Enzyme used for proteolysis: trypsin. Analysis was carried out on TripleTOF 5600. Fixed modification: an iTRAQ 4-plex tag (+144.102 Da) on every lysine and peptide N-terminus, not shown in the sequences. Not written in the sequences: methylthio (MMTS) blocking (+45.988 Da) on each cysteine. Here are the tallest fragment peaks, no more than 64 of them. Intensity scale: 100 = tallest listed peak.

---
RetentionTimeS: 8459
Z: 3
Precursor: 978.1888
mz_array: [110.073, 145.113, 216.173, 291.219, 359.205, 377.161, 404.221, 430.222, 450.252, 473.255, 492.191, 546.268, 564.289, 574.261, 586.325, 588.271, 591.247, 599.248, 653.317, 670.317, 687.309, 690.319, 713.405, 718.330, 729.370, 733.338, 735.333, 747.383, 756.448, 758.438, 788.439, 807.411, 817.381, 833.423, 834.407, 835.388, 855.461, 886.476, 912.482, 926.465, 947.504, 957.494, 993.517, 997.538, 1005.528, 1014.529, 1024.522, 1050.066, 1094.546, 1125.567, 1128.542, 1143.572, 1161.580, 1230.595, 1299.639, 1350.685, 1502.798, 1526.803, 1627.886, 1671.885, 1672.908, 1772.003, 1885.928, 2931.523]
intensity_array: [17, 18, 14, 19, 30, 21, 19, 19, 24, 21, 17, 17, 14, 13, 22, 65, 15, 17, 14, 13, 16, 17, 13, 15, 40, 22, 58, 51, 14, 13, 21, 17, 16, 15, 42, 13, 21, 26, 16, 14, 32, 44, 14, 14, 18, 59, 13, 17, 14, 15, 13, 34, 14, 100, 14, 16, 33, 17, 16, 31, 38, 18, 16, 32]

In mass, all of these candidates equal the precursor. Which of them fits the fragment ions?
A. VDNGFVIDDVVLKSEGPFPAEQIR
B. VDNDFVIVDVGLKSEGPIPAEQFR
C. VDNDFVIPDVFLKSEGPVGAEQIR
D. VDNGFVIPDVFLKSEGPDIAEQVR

Candidate B, VDNDFVIVDVGLKSEGPIPAEQFR.

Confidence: very high
Fragment annotation: 450.252 is y3, 747.383 is y6, 957.494 is y8, 1014.529 is y9, 1143.572 is y10, 1230.595 is y11, 1502.798 is y12, 1672.908 is y14, 1772.003 is y15, 886.476 is y15^2, 1050.066 is y18^2, 359.205 is b2, 473.255 is b3, 588.271 is b4, 735.333 is b5, 834.407 is b6, 947.504 is b7, 1161.580 is b9, 729.370 is y6-H2O, 1125.567 is y10-H2O, 718.330 is b5-NH3, 817.381 is b6-NH3, 1299.639 is b11-H2O